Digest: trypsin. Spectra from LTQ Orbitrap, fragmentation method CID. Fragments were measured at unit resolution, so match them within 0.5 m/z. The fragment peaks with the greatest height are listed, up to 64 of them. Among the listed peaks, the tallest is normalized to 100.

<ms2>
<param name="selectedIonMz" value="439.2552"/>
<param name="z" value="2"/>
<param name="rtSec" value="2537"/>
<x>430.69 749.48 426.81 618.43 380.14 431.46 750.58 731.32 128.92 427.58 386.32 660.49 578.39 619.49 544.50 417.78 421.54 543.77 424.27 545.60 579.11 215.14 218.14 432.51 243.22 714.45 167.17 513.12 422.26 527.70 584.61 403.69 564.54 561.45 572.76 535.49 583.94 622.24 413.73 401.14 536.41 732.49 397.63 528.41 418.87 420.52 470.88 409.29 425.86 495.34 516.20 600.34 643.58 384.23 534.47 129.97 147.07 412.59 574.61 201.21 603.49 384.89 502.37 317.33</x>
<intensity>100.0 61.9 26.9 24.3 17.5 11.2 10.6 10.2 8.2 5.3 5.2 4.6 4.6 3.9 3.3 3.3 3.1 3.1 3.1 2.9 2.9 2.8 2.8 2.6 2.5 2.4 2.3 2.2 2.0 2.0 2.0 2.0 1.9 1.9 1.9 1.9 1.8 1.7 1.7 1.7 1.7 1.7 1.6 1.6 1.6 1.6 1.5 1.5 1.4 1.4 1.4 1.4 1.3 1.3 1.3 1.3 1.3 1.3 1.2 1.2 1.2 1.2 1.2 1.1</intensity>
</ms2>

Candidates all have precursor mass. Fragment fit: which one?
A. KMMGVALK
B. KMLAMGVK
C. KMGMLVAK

The answer is KMGMLVAK, option C. The number of matched b and y ions is 5 for A, 4 for B and 9 for C.

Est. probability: 99%
Fragment assignments: 430.69 p-H2O(2+), 749.48 y(7), 618.43 y(6), 750.58 y(7) 13C, 731.32 b(7), 660.49 b(6), 619.49 y(6) 13C, 218.14 y(2), 243.22 b(2)-NH3, 714.45 b(7)-NH3, 732.49 b(7) 13C